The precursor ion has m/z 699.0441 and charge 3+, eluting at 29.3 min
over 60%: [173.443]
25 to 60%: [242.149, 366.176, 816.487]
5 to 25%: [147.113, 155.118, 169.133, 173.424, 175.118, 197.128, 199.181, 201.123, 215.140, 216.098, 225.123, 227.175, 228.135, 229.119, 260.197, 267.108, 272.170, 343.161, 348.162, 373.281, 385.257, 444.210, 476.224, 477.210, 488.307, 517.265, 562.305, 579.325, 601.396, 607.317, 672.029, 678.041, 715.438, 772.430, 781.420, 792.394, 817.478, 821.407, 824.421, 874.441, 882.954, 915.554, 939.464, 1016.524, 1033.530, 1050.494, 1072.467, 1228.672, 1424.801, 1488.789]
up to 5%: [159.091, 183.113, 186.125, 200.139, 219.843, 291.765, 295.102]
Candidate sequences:
1) IQVEHPVTEM(ox)VTNLDLIK: 0.99
PTMs: oxidation on M10 | Formula: C92H155N23O30S | Calculated mass: 2094.1031 Da | Precursor error: +3.5 ppm | Explained intensity: 43% | Bond coverage: 11 of 17 | From protein: Biotin carboxylase (accC, Q187P8) | Organism: Clostridioides difficile | Observed mass: 2094.110 Da | Order taken from the database: I1-Q2, V3-H5, P6-E9
Identified fragments: b2 242.149; y7 816.487; internal-VEH 366.176; y1 147.113; y13-CH4SO 1424.801; b5 607.317; y8 915.554; y2 260.197; y6 715.438; y3 373.281; a5 579.325; y5 601.396; b2-NH3 225.123; b9 1033.530; y4 488.307; y13 1488.789; y11-CH4SO 1228.672; internal-NLD 343.161; b9^2+ 517.265; internal-TNLD 444.210; b9-NH3 1016.524

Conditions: This one is from Clostridioides difficile 630. Sample conditions: strain: 630; material: cell lysate; extract: RNA-bait pull-down eluate (streptavidin beads). Proteolytic enzyme: trypsin. Instrument used: Orbitrap Fusion. Fragmentation used: HCD.